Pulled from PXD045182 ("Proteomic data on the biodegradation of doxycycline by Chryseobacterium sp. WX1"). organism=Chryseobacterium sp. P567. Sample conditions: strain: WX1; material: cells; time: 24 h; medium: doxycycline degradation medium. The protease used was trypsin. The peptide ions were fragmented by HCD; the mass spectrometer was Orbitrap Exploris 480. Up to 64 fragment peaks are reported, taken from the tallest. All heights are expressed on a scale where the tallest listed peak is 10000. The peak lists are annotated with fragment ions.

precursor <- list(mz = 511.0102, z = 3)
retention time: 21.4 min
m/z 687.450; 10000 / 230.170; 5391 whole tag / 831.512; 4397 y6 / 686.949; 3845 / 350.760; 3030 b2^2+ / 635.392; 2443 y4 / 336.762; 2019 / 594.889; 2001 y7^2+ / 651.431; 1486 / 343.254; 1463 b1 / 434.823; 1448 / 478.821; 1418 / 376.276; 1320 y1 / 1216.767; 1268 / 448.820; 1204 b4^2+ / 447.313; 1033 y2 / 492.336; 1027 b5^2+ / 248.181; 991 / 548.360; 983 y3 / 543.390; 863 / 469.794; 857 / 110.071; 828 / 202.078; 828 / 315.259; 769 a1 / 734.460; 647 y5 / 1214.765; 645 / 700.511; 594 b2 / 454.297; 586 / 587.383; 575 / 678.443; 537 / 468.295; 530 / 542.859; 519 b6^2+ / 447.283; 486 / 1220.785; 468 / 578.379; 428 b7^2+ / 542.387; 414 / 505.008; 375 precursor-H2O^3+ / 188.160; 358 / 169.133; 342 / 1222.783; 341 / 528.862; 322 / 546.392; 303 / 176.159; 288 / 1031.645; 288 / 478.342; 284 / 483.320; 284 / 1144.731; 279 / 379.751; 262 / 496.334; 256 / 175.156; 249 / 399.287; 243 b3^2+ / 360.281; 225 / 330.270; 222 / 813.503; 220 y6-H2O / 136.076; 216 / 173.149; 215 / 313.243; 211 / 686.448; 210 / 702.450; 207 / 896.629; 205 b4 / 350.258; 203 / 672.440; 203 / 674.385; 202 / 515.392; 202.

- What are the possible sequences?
  - [+229.1629]-LK[+229.1629]PVSTAK[+229.1629] (99%)

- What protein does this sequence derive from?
  DNA 3'-5' helicase (AOB46_15870, A0A0N0ZUM0, Chryseobacterium indologenes), residues 706 to 713; it is shared, with other genes numbering 5.